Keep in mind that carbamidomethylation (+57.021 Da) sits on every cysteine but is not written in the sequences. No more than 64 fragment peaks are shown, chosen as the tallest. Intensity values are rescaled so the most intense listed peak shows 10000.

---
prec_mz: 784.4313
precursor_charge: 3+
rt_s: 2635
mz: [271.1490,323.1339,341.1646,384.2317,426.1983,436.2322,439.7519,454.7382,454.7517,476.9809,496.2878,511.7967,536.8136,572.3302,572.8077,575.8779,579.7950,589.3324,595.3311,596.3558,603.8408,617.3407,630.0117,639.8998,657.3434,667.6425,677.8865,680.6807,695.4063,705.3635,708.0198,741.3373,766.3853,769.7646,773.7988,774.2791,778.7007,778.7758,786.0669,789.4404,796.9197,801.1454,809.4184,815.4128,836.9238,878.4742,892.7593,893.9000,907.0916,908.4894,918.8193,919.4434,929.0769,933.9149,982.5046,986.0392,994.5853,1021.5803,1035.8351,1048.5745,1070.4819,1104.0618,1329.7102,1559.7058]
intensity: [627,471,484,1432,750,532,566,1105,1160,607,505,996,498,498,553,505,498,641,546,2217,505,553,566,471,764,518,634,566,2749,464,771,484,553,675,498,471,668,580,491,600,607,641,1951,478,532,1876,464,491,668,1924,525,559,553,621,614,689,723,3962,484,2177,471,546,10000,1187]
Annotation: y(7) at 878.4742 | y(8)^2+ +L at 496.2878 | y(9) +G at 1048.5745 | y(11)^2+ +NA at 617.3407 | b(2) +RN at 271.1490 | b(3) +I at 384.2317 | b(5) +PN at 595.3311 | b(7) +VD at 809.4184 | b(8) +V at 908.4894 | b(8)^2+ at 454.7517 | b(9) +L at 1021.5803 | y(12)-NH3^2+ at 657.3434 | int PNVD at 426.1983
Assignment: RNIPNVDVLPNAGLNVYDVLR (99%)
Chemical formula: C104H171N31O31
Theoretical neutral mass: 2350.2757 Da
Cleavages seen: 10 of 20
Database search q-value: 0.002
Protein: Large ribosomal subunit protein uL4 (rplD, B8H4D5)
Position in protein: 168-188
Peptide ends: one end was not made by the enzyme
Residues the ladder does not order: R1-N2, P4-N5, V6-D7, N11-A12, N15-R21

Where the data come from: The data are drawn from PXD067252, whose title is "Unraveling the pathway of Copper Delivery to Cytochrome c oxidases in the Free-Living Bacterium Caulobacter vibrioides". The sample derives from Caulobacter vibrioides NA1000. Sample conditions: strain: NA1000; material: whole cells. The protein sample was treated with trypsin for digestion. Tandem mass spectra were obtained on timsTOF Pro.